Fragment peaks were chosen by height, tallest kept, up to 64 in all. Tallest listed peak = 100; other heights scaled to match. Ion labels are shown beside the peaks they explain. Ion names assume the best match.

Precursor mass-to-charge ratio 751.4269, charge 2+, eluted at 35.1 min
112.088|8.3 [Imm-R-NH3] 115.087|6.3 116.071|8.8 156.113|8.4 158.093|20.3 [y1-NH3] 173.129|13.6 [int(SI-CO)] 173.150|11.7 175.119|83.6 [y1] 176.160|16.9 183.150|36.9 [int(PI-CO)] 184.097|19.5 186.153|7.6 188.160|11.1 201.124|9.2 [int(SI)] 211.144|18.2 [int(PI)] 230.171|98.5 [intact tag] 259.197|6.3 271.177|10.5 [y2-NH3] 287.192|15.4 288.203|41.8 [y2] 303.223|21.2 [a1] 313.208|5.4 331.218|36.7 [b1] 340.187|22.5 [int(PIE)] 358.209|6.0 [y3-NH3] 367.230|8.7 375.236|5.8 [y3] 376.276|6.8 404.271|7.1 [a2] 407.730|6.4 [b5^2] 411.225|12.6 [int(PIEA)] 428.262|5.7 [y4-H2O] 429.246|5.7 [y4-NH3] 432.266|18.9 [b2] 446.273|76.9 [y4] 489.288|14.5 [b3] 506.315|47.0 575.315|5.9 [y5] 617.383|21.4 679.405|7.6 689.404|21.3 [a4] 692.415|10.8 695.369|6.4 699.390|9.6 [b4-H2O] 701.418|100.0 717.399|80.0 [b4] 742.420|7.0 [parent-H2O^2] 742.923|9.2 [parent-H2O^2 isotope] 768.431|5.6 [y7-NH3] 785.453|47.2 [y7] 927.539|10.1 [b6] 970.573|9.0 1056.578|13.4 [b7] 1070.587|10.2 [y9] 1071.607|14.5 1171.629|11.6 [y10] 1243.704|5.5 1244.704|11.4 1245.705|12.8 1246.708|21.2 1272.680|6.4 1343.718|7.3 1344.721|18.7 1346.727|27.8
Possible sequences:
1. [TMT6plex]-TTGK[Succinyl]PIEASIR (fairly confident)
Modified residues: a TMT 6/10/11-plex tag on the N-terminus and succinylation on K4 | Mass error: +2.8 ppm | Intensity explained: 64% | Bonds covered: 10 of 10 | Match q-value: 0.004 | Neutral mass: 1500.839 Da | Residues the ladder does not order: none

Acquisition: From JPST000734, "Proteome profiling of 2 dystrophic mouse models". Species: Mus musculus. Conditions of this sample: strain: C57BL/6 background; material: tibialis anterior muscle; health: mixed: healthy and Duchenne muscular dystrophy models; time: 80 weeks of age; multiplexed genotypes: wild type, mdx, mdx52 (3 mice each); fraction: IEF fraction 53. Protein digestion was performed with trypsin. Measured on Q Exactive (HCD).